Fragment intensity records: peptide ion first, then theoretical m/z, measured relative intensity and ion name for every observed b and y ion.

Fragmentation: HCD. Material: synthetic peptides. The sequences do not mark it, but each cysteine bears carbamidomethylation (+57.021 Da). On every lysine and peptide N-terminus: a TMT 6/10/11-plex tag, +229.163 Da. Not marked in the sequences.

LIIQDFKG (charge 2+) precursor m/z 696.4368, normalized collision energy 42
343.254 100 b1+
433.297 18 y2+
456.338 61 b2+
569.422 20 b3+
580.366 42 y3+
695.393 12 y4+
697.481 7 b4+
812.508 21 b5+
823.451 12 y5+
936.535 11 y6+
959.576 3 b6+
1049.619 7 y7+

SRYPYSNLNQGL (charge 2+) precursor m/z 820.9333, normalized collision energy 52
132.102 67 y1+
189.123 26 y2+
317.202 81 b1+
473.303 100 b2+
492.261 26 b6++
549.282 26 b7++
636.367 11 b3+
896.483 7 b5+
983.515 4 b6+
1097.558 22 b7+

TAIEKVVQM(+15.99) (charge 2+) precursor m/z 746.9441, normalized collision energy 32
166.053 3 y1+
294.112 4 y2+
331.218 15 b1+
393.180 2 y3+
402.255 14 b2+
501.323 21 b5++
515.339 14 b3+
550.858 59 b6++
600.392 100 b7++
644.382 16 b4+
664.421 93 b8++
849.507 4 y5+
978.549 4 y6+
1001.640 7 b5+
1091.633 4 y7+
1100.708 10 b6+
1162.670 5 y8+
1199.776 15 b7+
1327.835 1 b8+

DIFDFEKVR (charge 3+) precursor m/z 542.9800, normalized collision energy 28
175.119 11 y1+
316.226 9 y3++
345.197 6 b1+
454.282 100 y5++
458.281 3 b2+
511.795 1 y6++
585.329 1 y7++
605.350 2 b3+
641.871 3 y8++
677.376 5 b7++
720.377 26 b4+
726.911 4 b8++

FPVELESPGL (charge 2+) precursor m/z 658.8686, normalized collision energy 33
132.102 1 y1+
189.123 4 y2+
286.176 100 y3+
373.208 16 y4+
377.239 16 b1+
474.291 1 b2+
573.360 8 b3+
702.402 31 b4+
815.486 16 b5+
944.529 32 b6+
1031.561 35 b7+